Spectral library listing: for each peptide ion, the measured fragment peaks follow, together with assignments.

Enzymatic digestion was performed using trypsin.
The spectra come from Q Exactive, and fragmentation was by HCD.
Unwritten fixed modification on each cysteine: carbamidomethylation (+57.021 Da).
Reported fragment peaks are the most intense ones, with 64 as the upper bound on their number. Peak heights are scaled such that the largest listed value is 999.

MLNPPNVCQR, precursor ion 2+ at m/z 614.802
(435.716,999) (y7++);
(870.424,731) (y7+);
(217.137,639) (a2+);
(773.371,469) (y6+);
(110.071,354);
(245.132,324) (b2+);
(122.081,293);
(86.097,280) (imm L/I);
(104.053,263) (imm M);
(387.191,257) (y6++);
(136.076,254);
(984.467,218) (y8+);
(129.102,169);
(475.711,166);
(333.051,145);
(87.056,130) (imm N);
(359.174,128) (b3+);
(303.145,126);
(449.139,110);
(143.118,107);
(101.071,106) (imm Q);
(228.134,106) (int(LN));
(175.119,105) (y1+);
(586.341,105);
(172.116,100);
(187.107,98);
(212.102,98) (int(NP));
(184.108,92) (int(NP-CO));
(463.207,88) (y3+);
(676.319,86) (y5+);
(156.076,79);
(562.275,73) (y4+);
(120.081,70);
(421.143,70);
(853.391,66) (y7-NH3+);
(147.112,65);
(1108.523,60);
(89.060,56);
(431.132,55);
(133.086,51);
(130.086,49);
(541.369,47);
(141.102,46);
(900.511,45);
(252.036,42);
(200.139,41) (int(LN-CO));
(429.246,40);
(127.087,39);
(640.309,39);
(621.300,39);
(571.329,39);
(133.043,38) (imm C(cam));
(467.150,38);
(638.287,38);
(327.201,36);
(995.431,36);
(226.119,35);
(141.066,35);
(102.055,35);
(153.102,34);
(210.025,33);
(186.087,33);
(202.082,31);
(171.077,31)
Assignment confidence: 0.99

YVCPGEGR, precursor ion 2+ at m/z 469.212
(129.102,999);
(136.075,932) (imm Y);
(235.143,705) (a2+);
(515.256,705) (y5+);
(86.097,601);
(70.066,544) (imm P);
(133.043,532) (imm C(cam));
(173.128,513);
(675.286,470) (y6+);
(84.081,440);
(72.081,360) (imm V);
(110.071,299);
(74.061,236);
(781.344,225);
(147.113,220);
(175.118,215) (y1+);
(244.165,212);
(263.138,195) (b2+);
(397.177,170);
(130.086,166);
(201.123,147);
(232.140,145) (y2+);
(338.147,145) (y6++);
(569.266,144);
(418.202,133) (y4+);
(141.102,131);
(684.296,123);
(84.045,122) (imm E-H2O);
(102.055,111) (imm E);
(258.128,108) (y5++);
(167.093,105);
(120.081,103);
(87.056,100);
(391.176,88);
(226.154,86);
(143.118,86);
(101.071,85);
(329.141,80) (y6-H2O++);
(284.170,77);
(141.066,77);
(396.163,73);
(246.181,72);
(173.091,70);
(425.683,70);
(158.092,61) (y1-NH3+);
(736.327,56);
(416.680,56);
(185.164,55);
(112.087,54) (imm R-NH3);
(289.101,50);
(213.087,46);
(193.096,46);
(423.168,45) (b3+);
(531.285,44);
(737.340,44);
(570.262,42);
(207.112,41);
(634.283,41);
(187.143,40);
(266.161,39);
(241.063,39);
(317.646,38);
(349.183,38);
(260.106,35)
Assignment confidence: 0.95